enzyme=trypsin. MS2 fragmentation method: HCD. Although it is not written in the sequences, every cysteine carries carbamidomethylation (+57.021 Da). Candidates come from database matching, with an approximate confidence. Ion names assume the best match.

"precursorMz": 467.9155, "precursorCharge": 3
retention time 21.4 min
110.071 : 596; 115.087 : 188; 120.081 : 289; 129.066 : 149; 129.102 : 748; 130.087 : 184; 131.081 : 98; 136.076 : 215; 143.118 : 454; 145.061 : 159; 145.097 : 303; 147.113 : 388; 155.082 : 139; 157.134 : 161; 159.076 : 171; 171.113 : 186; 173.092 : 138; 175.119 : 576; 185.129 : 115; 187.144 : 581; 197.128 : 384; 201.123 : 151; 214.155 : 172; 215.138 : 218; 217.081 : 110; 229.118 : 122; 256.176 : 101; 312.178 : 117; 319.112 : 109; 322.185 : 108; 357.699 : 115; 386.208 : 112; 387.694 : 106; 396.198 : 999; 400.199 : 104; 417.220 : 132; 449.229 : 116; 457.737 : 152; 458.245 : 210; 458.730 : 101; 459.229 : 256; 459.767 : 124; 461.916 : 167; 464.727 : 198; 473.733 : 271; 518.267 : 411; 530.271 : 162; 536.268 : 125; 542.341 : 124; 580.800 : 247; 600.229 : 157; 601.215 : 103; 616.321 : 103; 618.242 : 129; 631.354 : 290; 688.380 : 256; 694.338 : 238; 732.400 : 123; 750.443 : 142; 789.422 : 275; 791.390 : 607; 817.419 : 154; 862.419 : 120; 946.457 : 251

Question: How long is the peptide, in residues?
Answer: 12 residues in total.

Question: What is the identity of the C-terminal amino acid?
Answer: K (lysine).

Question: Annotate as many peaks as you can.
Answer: 129.102 y1-H2O | 130.087 y1-NH3 | 147.113 y1 | 201.123 y2-NH3 | 214.155 a2 | 461.916 precursor-H2O(3+) | 464.727 y8-H2O(2+) | 473.733 y8(2+) | 530.271 y9(2+) | 580.800 y10(2+) | 631.354 y5 | 688.380 y6 | 817.419 y7 | 946.457 y8

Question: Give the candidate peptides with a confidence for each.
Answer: QITIEEGEQRAK
Confidence in the match: 0.99

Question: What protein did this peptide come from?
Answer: Ras-related protein Rab-6B (RAB6B, Q9NRW1, Homo sapiens), residues 135 to 146.

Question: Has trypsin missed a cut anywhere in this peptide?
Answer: The count is 1, after R10.